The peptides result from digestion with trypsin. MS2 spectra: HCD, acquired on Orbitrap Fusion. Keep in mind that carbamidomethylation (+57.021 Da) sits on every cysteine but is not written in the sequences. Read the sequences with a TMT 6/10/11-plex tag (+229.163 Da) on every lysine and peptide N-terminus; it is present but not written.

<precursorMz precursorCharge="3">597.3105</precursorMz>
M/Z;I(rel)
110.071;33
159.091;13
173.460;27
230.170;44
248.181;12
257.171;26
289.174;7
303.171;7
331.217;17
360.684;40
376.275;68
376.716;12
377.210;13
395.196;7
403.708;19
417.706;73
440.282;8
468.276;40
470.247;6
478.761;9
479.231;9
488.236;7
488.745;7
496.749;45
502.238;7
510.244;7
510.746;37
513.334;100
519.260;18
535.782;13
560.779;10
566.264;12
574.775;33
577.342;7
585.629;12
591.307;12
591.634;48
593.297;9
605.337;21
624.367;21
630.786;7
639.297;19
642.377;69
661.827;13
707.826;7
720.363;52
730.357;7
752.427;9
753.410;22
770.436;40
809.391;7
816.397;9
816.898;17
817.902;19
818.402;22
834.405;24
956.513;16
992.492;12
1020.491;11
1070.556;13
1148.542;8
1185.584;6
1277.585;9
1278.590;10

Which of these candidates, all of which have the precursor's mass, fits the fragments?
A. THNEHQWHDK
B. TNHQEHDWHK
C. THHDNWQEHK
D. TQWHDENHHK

Candidate C: THHDNWQEHK. The matched b and y ions number 7 for A, 9 for B, 28 for C and 8 for D.

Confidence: firm
Annotation:
110.071,imm(H)
159.091,imm(W)
230.170,cleaved tag
257.171,y2++
303.171,b3++
331.217,b1
360.684,b4++
376.275,y1
376.716,y4-H2O++
377.210,y4-NH3++
417.706,b5++
440.282,a2
468.276,b2
470.247,y5-NH3++
478.761,y5++
502.238,b6-NH3++
510.746,b6++
513.334,y2
535.782,y6++
566.264,b7-NH3++
574.775,b7++
577.342,a3
591.307,parent-H2O+++
591.634,parent-NH3+++
593.297,y7++
605.337,b3
624.367,y3-H2O
630.786,b8-NH3++
639.297,b8++
642.377,y3
661.827,y8++
707.826,b9++
720.363,b4
730.357,y9++
752.427,y4-H2O
753.410,y4-NH3
770.436,y4
816.397,b5-H2O
834.405,b5
956.513,y5
992.492,a6
1020.491,b6
1070.556,y6
1148.542,b7
1185.584,y7
1277.585,b8
1278.590,b8 M+1